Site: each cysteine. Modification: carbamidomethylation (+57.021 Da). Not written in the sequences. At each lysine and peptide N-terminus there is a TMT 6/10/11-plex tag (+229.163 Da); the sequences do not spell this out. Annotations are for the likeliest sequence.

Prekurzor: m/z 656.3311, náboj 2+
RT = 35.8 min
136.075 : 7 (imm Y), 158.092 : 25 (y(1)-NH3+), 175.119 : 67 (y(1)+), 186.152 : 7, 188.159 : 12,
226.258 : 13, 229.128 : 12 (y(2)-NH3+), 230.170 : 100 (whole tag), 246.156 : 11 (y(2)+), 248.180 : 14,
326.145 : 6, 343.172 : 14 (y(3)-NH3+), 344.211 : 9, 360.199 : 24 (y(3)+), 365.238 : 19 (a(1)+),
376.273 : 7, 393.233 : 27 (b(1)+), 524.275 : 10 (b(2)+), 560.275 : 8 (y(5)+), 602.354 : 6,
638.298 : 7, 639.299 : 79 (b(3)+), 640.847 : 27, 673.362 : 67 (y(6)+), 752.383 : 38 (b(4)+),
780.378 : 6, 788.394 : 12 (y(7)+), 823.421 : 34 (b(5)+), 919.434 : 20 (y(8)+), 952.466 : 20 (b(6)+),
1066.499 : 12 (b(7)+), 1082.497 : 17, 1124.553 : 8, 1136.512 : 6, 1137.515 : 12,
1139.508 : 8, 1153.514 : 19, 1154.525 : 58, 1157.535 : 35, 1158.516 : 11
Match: YMDLAENAR 0.99
Molecular formula: C53[13C]4H91N14[15N]O18S | Matched intensity: 68% | Bond coverage: 8 of 8 | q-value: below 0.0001 | Protein match: Cytospin-A (SPECC1L, Q69YQ0) | Taxon: Homo sapiens | Measured neutral mass: 1310.648 Da | Order not shown by the fragments: none

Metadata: Species of origin: Homo sapiens. The sample: strain: SaOS-2; material: osteosarcoma cells; tmt mix: MST4 overexpression and empty vector control, three replicates each. The sample was digested using trypsin. Acquisition: HCD on Orbitrap Fusion.